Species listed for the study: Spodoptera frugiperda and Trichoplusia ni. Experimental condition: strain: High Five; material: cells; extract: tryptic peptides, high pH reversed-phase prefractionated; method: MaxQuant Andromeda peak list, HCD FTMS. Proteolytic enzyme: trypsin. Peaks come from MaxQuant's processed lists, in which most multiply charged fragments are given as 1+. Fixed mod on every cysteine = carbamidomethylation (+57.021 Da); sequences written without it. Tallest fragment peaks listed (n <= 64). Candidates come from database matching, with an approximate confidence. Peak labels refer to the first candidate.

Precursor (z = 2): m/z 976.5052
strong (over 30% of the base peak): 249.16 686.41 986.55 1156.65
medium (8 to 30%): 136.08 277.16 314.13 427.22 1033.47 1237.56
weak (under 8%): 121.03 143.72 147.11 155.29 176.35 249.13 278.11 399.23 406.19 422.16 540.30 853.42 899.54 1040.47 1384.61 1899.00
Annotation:
136.08	Imm-Y
147.11	y(1)
249.16	a(2)
277.16	b(2)
314.13	PTD internal
406.19	b(3)
422.16	YEE internal
427.22	PTDL internal
540.30	PTDLI internal
686.41	y(6)
986.55	y(9)
1156.65	y(11)
Top hit: LYEENFGLSNVPTDLIK
Confidence: good
Elemental formula: C89H138N20O29 | Calculated monoisotopic mass: 1950.9939 Da | Precursor mass error: +1.0 ppm | Bonds covered: 6 of 16 | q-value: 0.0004 | From protein: Uncharacterized protein LOC113500908 (LOC113500908, A0A7E5WBV6) | Species: Trichoplusia ni | Order not fixed by the main ion series: L1-Y2, E4-F6, G7-L8, S9-V11, P12-I16